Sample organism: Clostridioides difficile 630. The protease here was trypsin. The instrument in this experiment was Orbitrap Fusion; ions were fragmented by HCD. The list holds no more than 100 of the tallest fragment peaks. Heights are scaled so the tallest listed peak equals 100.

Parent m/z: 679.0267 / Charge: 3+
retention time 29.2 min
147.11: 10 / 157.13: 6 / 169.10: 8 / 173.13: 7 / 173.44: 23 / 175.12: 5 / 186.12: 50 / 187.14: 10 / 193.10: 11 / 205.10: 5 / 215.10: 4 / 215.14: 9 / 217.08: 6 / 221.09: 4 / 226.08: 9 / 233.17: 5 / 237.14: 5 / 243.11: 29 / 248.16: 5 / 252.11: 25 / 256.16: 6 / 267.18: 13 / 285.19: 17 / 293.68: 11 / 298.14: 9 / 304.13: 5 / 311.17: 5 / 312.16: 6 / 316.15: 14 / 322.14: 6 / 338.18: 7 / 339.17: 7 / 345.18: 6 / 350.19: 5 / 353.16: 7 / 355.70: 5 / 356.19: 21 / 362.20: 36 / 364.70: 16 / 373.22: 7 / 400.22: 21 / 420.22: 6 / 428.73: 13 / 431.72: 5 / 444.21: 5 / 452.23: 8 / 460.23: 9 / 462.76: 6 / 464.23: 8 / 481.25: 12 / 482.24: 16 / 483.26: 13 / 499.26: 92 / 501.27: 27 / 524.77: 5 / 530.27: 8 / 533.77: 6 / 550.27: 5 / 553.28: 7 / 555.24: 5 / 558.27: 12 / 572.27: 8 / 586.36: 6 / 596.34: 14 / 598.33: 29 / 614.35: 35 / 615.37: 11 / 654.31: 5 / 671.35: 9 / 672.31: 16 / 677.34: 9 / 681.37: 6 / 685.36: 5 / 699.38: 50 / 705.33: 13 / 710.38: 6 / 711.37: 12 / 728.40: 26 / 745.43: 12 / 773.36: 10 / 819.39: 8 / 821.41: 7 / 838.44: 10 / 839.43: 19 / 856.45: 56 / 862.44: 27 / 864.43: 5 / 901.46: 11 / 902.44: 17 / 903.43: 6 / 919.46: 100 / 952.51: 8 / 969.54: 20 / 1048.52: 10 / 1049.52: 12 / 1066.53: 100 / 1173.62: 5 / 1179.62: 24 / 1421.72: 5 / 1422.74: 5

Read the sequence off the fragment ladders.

Neutral mass 2034.058 Da (precursor m/z 679.0267, 3+).

With water plus a proton (19.018) as the starting point, the y ladder from the C-terminus reads:
y1 147.11: +128.09 = K
y2 248.16: +101.05 = T
y3 362.20: +114.04 = N
y4 499.26: +137.06 = H
y5 598.33: +99.07 = V
y6 699.38: +101.05 = T
y7 862.44: +163.06 = Y
y8 919.46: +57.02 = G
y9 1066.53: +147.07 = F
y10 1179.62: +113.09 = L/I
y12 1421.72: +242.10 = a gap consistent with N + Q
Last y -> MH+ (whole peptide): 613.35 = a gap (residues unknown)

Here is the b series, read from the N-terminus and starting from a proton (1.007):
b2 186.12: +185.11 = a gap consistent with G + K
b3 285.19: +99.07 = V
b4 400.22: +115.03 = D
b5 501.27: +101.05 = T
b6 614.35: +113.08 = L/I
b7 728.40: +114.05 = N
b8 856.45: +128.05 = Q
b9 969.54: +113.09 = L/I
b11 1173.62: +204.08 = a gap consistent with F + G

So far the sequence reads <gap 185.11>VDTLNQLFGYTVHNTK, with masses in place of the unread parts. Mass does not tell L from I, so L stands for either.

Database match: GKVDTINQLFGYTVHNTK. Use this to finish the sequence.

185.11 Da is GK, whose residues add up to 185.116.
Total: 2034.053 Da calculated, 2034.058 Da from the precursor.

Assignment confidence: 99%
Matched peaks:
y8: 919.46
y9: 1066.53
y4: 499.26
b8: 856.45
y6: 699.38
b2: 186.12
y3: 362.20
b6: 614.35
y5: 598.33
int NQ: 243.11
b5: 501.27
y7: 862.44
b7: 728.40
int HN: 252.11
y10: 1179.62
b7-NH3^2: 356.19
b4: 400.22
b9: 969.54
b8-NH3: 839.43
y8-NH3: 902.44
b3: 285.19
y4-NH3: 482.24
b7^2: 364.70
int VDT: 316.15
b6-H2O: 596.34
b3-H2O: 267.18
b8^2: 428.73
b5-H2O: 483.26
y4-H2O: 481.25
y9-H2O M+1: 1049.52
y8-H2O: 901.46
int GY-CO: 193.10
int TI-CO: 187.14
y1: 147.11
y9-H2O: 1048.52
b8-H2O: 838.44
int TI: 215.14
int VDT-H2O: 298.14
y8^2: 460.23
b2-NH3: 169.10
b9-NH3: 952.51
int TVHN: 452.23
int HNT: 353.16
int TVH: 338.18
b7-H2O: 710.38
y6-H2O: 681.37
y3-NH3: 345.18
int GYT: 322.14
a6: 586.36
b8-NH3^2: 420.22
y9^2: 533.77
int DT: 217.08
y6^2: 350.19
y12: 1421.72
int GYT-H2O: 304.13
y7^2: 431.72
int FG: 205.10
int VH: 237.14
b7-H2O^2: 355.70
y9-H2O^2: 524.77
y2: 248.16
int DTIN: 444.21
b11: 1173.62
int VD: 215.10
int GY: 221.09